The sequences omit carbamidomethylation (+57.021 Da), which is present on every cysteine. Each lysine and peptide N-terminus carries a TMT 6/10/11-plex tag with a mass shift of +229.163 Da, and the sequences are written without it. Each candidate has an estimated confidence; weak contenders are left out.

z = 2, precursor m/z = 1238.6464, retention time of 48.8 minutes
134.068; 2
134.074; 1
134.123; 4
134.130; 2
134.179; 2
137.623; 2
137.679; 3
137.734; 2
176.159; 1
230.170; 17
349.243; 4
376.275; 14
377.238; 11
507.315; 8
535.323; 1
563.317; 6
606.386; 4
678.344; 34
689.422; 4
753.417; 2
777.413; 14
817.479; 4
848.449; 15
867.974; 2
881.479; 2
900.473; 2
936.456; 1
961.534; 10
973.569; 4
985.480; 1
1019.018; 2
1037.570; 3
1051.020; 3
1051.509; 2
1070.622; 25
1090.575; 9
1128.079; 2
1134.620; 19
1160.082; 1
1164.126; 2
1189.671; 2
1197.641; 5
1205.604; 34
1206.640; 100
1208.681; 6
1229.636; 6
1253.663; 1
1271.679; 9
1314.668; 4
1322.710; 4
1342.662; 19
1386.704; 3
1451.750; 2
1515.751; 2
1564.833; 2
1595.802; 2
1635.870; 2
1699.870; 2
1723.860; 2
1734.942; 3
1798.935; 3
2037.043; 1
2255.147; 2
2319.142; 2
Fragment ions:
230.170 → intact tag
349.243 → a1
376.275 → y1
377.238 → b1
507.315 → y2
535.323 → a2
563.317 → b2
606.386 → y3
678.344 → b3
689.422 → y4-CH4SO
753.417 → y4
777.413 → b4
817.479 → y5-CH4SO
848.449 → b5
881.479 → y5
961.534 → b6
973.569 → y7-CH4SO
985.480 → b15^2
1037.570 → y7
1070.622 → y8-CH4SO
1090.575 → b7
1134.620 → y8
1205.604 → b8
1206.640 → precursor-CH4SO^2
1229.636 → precursor-H2O^2
1271.679 → y9
1314.668 → a9
1322.710 → y10-CH4SO
1342.662 → b9
1386.704 → y10
1451.750 → y11-CH4SO
1515.751 → y11
1564.833 → y12-CH4SO
1595.802 → b12
1635.870 → y13-CH4SO
1699.870 → y13
1723.860 → b13
1734.942 → y14-CH4SO
1798.935 → y14
Match: FWDVALEDHPGVQM[Oxidation]VMK
ID confidence: high
Mods: oxidation on M14; Elemental formula: C107[13C]8H176N24[15N]2O30S2; Precursor mass error: +3.5 ppm; Matched intensity: 88%; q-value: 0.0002; Source protein: sulfate adenylyltransferase (sat, A0A6P1ZKR7); Protein positions: 144-160; Species: Oceanidesulfovibrio marinus; Observed mass: 2475.278 Da; Residues whose order the peaks leave open: G11-V12

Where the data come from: Sample: Oceanidesulfovibrio marinus. Proteins were proteolysed with trypsin. MS2 spectra: HCD, acquired on Q Exactive Plus.